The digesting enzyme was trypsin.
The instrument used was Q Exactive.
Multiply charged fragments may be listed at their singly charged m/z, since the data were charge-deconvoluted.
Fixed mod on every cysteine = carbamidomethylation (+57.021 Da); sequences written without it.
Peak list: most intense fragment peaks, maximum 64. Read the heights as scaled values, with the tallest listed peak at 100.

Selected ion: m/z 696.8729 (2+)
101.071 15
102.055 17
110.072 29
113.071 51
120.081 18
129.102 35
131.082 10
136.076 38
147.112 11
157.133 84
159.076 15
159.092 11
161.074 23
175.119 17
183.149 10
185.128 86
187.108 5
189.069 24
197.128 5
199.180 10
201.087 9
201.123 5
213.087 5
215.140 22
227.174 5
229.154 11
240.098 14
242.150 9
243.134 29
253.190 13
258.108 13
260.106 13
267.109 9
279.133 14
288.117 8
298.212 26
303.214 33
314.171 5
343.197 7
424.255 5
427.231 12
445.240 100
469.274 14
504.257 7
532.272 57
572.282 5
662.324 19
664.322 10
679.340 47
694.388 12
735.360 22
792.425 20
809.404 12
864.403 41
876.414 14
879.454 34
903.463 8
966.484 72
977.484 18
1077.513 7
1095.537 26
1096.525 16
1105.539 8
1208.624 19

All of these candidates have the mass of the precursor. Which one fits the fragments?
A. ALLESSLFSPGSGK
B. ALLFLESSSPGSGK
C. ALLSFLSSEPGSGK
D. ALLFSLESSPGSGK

Choice A (ALLESSLFSPGSGK).

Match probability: 0.99
What each peak is: 102.06 imm E; 120.08 imm F; 129.10 y1-H2O; 147.11 y1; 157.13 a2; 185.13 b2; 187.11 y2-NH3; 199.18 int. LL-CO; 201.12 int. SL; 215.14 int. LE-CO; 227.17 int. LL; 243.13 int. LE; 298.21 b3; 427.23 y5-H2O; 445.24 y5; 532.27 y6; 679.34 y7; 792.43 y8; 879.45 y9; 966.48 y10; 1077.51 y11-H2O; 1095.54 y11; 1208.62 y12